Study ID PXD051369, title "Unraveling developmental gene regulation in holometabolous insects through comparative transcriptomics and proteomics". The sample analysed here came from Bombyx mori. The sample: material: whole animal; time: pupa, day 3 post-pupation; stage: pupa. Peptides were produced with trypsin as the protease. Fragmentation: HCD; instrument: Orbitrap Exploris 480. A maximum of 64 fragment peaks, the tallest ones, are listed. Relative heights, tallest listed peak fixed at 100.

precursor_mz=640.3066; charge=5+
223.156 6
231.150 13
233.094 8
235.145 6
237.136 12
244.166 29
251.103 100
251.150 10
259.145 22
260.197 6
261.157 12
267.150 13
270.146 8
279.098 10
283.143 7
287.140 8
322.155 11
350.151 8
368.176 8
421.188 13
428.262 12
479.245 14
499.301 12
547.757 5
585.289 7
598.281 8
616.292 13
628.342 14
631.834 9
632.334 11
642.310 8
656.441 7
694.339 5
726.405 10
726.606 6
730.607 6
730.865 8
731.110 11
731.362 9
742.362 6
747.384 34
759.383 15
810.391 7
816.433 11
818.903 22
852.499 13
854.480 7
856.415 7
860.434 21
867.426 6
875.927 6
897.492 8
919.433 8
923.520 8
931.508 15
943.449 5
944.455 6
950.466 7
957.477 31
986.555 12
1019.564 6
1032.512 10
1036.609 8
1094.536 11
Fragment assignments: a(2) 251.103, y(3) 261.157, b(2) 279.098, int. PGQ 283.143, y(10) 2+ 547.757, y(7) 742.362, y(15)-NH3 2+ 810.391, y(15) 2+ 818.903, y(8) 856.415, y(16) 2+ 875.927, y(17) 2+ 944.455
Suggested sequence: DYFGAHTYELLHNPGQFIHTNWTGHGGK [fairly confident, 90%]
PTMs: none
Monoisotopic mass: 3196.4904 Da
Mass error: +2.0 ppm
Share of listed intensity explained: 24%
Bond coverage: 8 of 27
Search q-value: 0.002
Precursor neutral mass: 3196.497 Da
Order not shown by the fragments: D1-Y2, F3-L11, P14-I18, H19-T20, W22-H25, G26-K28
Another precursor seems to contribute: VHMFTPFTPTMEAPGVR [z=3] - b(2) 237.136, b(3) 368.176, y(4) 428.262, y(5) 499.301, b(5) 616.292, y(6) 628.342, y(7) 759.383, y(8) 860.434, y(9) 957.477